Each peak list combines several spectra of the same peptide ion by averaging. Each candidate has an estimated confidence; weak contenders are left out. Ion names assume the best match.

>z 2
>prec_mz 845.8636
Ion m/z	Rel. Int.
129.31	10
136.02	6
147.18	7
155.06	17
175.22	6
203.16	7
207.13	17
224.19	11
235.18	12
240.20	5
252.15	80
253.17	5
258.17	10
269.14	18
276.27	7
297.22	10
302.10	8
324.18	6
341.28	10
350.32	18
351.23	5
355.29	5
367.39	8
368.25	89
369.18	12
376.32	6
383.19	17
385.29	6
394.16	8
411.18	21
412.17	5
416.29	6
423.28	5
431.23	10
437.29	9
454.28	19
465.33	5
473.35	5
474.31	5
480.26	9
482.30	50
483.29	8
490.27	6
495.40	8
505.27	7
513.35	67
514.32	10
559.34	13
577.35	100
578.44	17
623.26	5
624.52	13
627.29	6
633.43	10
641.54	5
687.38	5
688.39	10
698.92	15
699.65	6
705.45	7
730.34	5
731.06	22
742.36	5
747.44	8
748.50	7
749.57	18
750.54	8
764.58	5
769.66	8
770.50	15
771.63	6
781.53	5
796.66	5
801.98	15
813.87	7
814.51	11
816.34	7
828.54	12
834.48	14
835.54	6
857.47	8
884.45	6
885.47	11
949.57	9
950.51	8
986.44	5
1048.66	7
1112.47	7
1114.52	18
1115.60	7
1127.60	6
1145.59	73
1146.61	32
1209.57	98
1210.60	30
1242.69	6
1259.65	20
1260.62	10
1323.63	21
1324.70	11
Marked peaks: 147.18 -> y1 +K, 276.27 -> y2 +E, 423.28 -> y3 +M[Oxidation], 480.26 -> y4 +G, 577.35 -> y5 +P, 705.45 -> y6 +Q, 834.48 -> y7 +E, 949.57 -> y8 +D, 1112.47 -> y9 +Y, 1209.57 -> y10 +P, 1323.63 -> y11 +N, 731.06 -> y12++ +H, 368.25 -> b3 +VMH, 482.30 -> b4 +N, 742.36 -> b6 +PY, 857.47 -> b7 +D, 986.44 -> b8 +E, 1114.52 -> b9 +Q, 258.17 -> y2-H2O, 559.34 -> y5-H2O, 687.38 -> y6-H2O, 688.39 -> y6-NH3, 816.34 -> y7-H2O, 350.32 -> b3-H2O, 465.33 -> b4-NH3, 203.16 -> a2, 454.28 -> a4, 136.02 -> immonium Y, 369.18 -> b3 isotope, 483.29 -> b4 isotope, 578.44 -> y5 isotope, 835.54 -> y7 isotope, 1115.60 -> b9 isotope, 1210.60 -> y10 isotope, 1324.70 -> y11 isotope
Sequence: VMHNPYDEQPGM[Oxidation]EK
Assignment confidence: firm, 99%
Chemical formula: C71H107N19O25S2 | Explained intensity: 46% | Backbone bonds with an ion: 12 of 13 | Order not fixed by the main ion series: V1-M2

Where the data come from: This sample is of Zea mays origin. Ion dissociation was performed by HCD. Fragment tolerance: 0.5 m/z.